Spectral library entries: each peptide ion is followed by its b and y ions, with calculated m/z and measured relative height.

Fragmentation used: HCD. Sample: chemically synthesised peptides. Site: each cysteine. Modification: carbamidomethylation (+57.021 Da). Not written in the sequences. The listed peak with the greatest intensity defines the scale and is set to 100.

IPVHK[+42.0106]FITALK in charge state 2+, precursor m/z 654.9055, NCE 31
- 147.113 (22) y1,
- 211.144 (17) b2,
- 260.197 (14) y2,
- 310.213 (3) b3,
- 331.234 (6) y3,
- 432.282 (8) y4,
- 447.271 (4) b4,
- 489.792 (4) b8 2+,
- 500.303 (52) y8 2+,
- 525.311 (5) b9 2+,
- 545.366 (4) y5,
- 549.837 (12) y9 2+,
- 598.364 (100) y10 2+,
- 617.377 (7) b5,
- 692.434 (15) y6,
- 764.445 (14) b6,
- 862.540 (17) y7,
- 877.529 (8) b7,
- 978.577 (5) b8,
- 999.599 (25) y8,
- 1049.614 (17) b9,
- 1098.667 (17) y9,
- 1162.698 (5) b10,
- 1195.720 (6) y10

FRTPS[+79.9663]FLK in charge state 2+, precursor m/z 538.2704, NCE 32
- 147.113 (100) y1,
- 260.197 (26) y2,
- 304.177 (10) b2,
- 405.224 (14) b3,
- 407.265 (8) y3,
- 502.277 (3) b4,
- 929.428 (3) b7

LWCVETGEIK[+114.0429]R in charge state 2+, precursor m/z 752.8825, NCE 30
- 175.119 (17) y1,
- 300.171 (55) b2,
- 417.257 (9) y2,
- 460.201 (42) b3,
- 530.341 (11) y3,
- 559.270 (4) b4,
- 603.301 (24) y9 2+,
- 659.383 (7) y4,
- 688.312 (3) b5,
- 696.340 (15) y10 2+,
- 716.405 (46) y5,
- 817.453 (61) y6,
- 946.495 (99) y7,
- 1045.564 (73) y8,
- 1205.594 (100) y9

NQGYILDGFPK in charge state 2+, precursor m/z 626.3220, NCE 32
- 147.113 (8) y1,
- 243.109 (67) b2,
- 244.166 (100) y2,
- 300.130 (28) b3,
- 391.234 (9) y3,
- 448.255 (43) y4,
- 463.194 (7) b4,
- 563.282 (31) y5,
- 576.278 (1) b5,
- 676.366 (59) y6,
- 789.451 (42) y7,
- 952.514 (17) y8,
- 1009.535 (69) y9

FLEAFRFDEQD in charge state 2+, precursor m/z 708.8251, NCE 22
- 134.045 (5) y1,
- 261.160 (99) b2,
- 262.103 (32) y2,
- 390.202 (38) b3,
- 461.239 (18) b4,
- 506.173 (8) y4,
- 578.277 (18) b9 2+,
- 578.749 (13) y9 2+,
- 642.306 (47) b10 2+,
- 653.241 (12) y5,
- 764.409 (17) b6,
- 809.342 (18) y6,
- 956.411 (34) y7,
- 1026.504 (13) b8,
- 1027.448 (49) y8,
- 1155.547 (30) b9,
- 1156.491 (100) y9

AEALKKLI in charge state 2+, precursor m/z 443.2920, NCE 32
- 132.102 (64) y1,
- 201.087 (100) b2,
- 245.186 (22) y2,
- 272.124 (9) b3,
- 321.203 (9) b6 2+,
- 343.252 (34) y6 2+,
- 373.281 (4) y3,
- 377.745 (15) b7 2+,
- 407.773 (14) y7 2+,
- 513.303 (5) b5,
- 614.460 (10) y5,
- 641.398 (67) b6,
- 685.497 (49) y6,
- 754.482 (20) b7,
- 814.540 (6) y7